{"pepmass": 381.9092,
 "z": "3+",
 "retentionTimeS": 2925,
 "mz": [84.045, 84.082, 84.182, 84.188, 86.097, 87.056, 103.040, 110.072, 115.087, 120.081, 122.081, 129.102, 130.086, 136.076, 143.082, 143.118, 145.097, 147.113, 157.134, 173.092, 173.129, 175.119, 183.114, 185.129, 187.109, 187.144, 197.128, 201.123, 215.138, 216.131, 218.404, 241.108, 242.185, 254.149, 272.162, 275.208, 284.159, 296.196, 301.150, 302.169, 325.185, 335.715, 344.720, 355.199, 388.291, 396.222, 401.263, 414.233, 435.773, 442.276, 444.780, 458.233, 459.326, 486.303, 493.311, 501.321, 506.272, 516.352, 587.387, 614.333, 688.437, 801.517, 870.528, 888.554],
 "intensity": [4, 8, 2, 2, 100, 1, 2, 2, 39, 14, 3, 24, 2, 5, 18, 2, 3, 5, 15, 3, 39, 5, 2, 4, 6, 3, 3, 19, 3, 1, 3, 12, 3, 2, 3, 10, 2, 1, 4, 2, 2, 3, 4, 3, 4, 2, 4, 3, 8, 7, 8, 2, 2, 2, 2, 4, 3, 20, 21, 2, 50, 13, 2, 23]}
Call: AAISLTAGAIKK (confidence 99%)
Formula: C51H94N14O15 | Calculated mass: 1142.7023 Da | Mass error: +3.0 ppm | Bonds covered: 10 of 11 | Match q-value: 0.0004 | Organism: Homo sapiens | Precursor neutral mass: 1142.706 Da
Identified fragments:
86.097  imm(L/I)
688.437  y(7)
173.129  int(IS-28)
115.087  a(2)
129.102  y(1)-18
888.554  y(9)
587.387  y(6)
516.352  y(5)
201.123  int(IS)
143.082  b(2)
157.134  int(AI-28)
801.517  y(8)
275.208  y(2)
444.780  y(9)^2
435.773  y(9)-18^2
84.082  imm(K-17)
147.113  y(1)
401.263  y(8)^2
301.150  int(TAGA)
185.129  int(AI)
388.291  y(3)
344.720  y(7)^2
501.321  y(10)^2
242.185  int(IK)
187.144  int(LT-28)
335.715  y(7)-18^2
215.138  int(LT)
197.128  int(LT-18)
272.162  int(AIS)
173.092  int(TA)
145.097  int(TA-28)
254.149  int(AIS-18)
302.169  int(SLT)
130.086  y(1)-17
284.159  int(SLT-18)
183.114  int(IS-18)
325.185  b(4)-18
459.326  y(4)
870.528  y(9)-18

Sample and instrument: Origin (species): Homo sapiens. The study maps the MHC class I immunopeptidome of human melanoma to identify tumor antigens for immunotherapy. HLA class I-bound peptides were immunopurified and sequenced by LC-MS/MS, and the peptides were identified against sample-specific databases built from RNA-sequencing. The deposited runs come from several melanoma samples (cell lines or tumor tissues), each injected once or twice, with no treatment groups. Recorded for this sample: extract: MHC class I immunoprecipitated peptides. There was no protease digestion in this experiment. The mass spectrometer was orbitrap.